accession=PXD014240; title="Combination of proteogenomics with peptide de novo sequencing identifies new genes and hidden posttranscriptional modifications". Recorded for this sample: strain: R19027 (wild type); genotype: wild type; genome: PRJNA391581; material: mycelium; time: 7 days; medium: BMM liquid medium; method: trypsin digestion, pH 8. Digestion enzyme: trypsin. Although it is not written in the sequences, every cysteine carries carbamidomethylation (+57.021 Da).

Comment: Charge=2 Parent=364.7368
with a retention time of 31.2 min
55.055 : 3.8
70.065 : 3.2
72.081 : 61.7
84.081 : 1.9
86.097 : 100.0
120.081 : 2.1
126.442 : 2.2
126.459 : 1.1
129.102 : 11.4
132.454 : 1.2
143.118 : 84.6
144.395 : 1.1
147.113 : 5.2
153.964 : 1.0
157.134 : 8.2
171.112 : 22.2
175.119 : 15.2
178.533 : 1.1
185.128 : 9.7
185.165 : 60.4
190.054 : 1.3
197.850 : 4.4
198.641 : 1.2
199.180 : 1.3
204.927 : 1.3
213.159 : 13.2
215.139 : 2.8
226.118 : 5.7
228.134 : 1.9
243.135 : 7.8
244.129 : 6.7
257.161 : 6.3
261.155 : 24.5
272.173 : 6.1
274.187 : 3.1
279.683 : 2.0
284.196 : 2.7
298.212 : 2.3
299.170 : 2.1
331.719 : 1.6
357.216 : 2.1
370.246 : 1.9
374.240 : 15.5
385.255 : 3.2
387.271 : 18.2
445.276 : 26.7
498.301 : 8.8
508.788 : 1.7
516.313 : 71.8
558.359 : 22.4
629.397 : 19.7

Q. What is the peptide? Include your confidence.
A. VIAAINK [99%]

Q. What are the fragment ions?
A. imm V (72.081), imm K-NH3 (84.081), imm L/I (86.097), y1-H2O (129.102), y1 (147.113), int(IA-CO) (157.134), int(IA) (185.128), a2 (185.165), b2 (213.159), int(IN) (228.134), y2-NH3 (244.129), y2 (261.155), b3 (284.196), int(AIN) (299.170), y3-NH3 (357.216), y3 (374.240), y4 (445.276), y5 (516.313), y6 (629.397)

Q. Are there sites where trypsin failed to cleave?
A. There are none.

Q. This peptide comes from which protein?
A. Probable electron transfer flavoprotein subunit alpha (SMACR_01843, A0A8S9A3W1), residues 311 to 317.